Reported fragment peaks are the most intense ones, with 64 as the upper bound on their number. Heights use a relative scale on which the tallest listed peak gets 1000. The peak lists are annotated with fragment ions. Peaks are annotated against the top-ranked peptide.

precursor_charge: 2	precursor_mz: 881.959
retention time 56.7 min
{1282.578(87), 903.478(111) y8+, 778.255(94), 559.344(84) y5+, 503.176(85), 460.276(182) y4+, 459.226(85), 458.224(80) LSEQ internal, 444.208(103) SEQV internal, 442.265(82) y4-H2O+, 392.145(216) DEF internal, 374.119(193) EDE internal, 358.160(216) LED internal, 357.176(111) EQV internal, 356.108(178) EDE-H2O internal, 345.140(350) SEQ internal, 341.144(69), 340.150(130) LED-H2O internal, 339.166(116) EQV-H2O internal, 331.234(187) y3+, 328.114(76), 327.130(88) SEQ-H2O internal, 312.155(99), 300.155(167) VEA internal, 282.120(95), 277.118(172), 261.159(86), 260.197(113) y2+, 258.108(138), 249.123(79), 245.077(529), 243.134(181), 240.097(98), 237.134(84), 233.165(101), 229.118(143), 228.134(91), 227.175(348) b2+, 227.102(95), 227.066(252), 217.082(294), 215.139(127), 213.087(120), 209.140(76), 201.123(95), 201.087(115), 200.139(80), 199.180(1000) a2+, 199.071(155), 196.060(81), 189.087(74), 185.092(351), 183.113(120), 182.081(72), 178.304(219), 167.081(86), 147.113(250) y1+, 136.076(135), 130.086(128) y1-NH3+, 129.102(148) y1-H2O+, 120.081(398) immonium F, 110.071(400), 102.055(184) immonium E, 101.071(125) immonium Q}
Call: LLEDEFLSEQVEAIK
Probability correct: 99%
Explained intensity: 50%
Backbone bonds with an ion: 7 of 14
Observed mass: 1761.903 Da
Residues the ladder does not order: E3-L7, S8-Q10

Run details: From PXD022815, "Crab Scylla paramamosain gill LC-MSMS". The sample analysed here came from Scylla paramamosain. Digestion: trypsin. Precursors were fragmented using HCD; instrument: Orbitrap Fusion Lumos.